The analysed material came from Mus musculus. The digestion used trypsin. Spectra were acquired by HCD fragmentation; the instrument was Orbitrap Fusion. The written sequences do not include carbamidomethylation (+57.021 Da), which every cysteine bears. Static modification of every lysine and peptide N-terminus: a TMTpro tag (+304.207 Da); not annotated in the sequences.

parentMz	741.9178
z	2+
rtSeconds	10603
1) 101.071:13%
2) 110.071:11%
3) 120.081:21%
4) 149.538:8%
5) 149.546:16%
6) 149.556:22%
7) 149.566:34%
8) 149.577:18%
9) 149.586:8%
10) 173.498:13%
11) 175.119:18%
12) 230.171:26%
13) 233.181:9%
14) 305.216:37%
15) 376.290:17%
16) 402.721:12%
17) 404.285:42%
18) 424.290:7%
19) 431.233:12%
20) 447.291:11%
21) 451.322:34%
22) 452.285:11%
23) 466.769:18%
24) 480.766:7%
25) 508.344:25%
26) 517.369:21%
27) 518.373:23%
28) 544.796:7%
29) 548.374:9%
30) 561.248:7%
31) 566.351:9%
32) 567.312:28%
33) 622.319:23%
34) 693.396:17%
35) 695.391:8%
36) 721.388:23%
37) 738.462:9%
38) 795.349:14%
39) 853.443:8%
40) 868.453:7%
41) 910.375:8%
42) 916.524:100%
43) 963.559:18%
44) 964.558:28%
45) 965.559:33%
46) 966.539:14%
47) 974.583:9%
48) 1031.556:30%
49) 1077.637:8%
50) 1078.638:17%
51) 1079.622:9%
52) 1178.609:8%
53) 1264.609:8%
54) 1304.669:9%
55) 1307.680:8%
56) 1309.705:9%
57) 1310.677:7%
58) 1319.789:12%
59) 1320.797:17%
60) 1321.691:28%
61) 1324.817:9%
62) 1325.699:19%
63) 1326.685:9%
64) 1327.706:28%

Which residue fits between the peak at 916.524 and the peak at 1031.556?
Gap: 115.032 | Match: asparagine (N) with deamidation | Residue mass: 115.027

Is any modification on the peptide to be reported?
Yes, it carries deamidation on N2.

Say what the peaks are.
175.119 (y1), 916.524 (y8), 1031.556 (y9), 452.285 (b1), 567.312 (b2), 853.443 (b5), 966.539 (b6), 1079.622 (b7), 424.290 (a1), 101.071 (immonium Q), 120.081 (immonium F), 305.216 (tag ion)

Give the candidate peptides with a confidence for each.
FN[+0.9840]ASQLITQR
Probability correct: 0.99

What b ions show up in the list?
b1, b2, b5, b6 and b7.